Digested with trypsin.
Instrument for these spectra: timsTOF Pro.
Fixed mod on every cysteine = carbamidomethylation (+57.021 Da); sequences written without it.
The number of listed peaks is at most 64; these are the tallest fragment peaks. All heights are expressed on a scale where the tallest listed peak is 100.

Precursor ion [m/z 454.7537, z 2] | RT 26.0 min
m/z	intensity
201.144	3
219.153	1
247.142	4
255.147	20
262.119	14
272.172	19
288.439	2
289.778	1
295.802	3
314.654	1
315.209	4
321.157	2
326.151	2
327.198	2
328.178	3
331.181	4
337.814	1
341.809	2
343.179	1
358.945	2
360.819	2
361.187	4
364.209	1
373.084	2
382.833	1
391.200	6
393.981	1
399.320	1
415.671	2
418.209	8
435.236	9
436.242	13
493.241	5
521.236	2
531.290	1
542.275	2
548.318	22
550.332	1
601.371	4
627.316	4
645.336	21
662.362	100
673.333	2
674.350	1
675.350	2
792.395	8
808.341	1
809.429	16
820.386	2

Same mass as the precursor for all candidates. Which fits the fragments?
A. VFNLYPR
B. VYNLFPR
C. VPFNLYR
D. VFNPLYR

A, that is, VFNLYPR. For the b and y ions, the match counts are 7 for A, 2 for B, 1 for C and 5 for D.

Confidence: 0.99
Ion assignments:
247.142 → b2+
255.147 → y2-NH3+
262.119 → FN internal
272.172 → y2+
343.179 → b3-H2O+
361.187 → b3+
391.200 → NLY internal
418.209 → y3-NH3+
435.236 → y3+
531.290 → y4-NH3+
548.318 → y4+
645.336 → y5-NH3+
662.362 → y5+
809.429 → y6+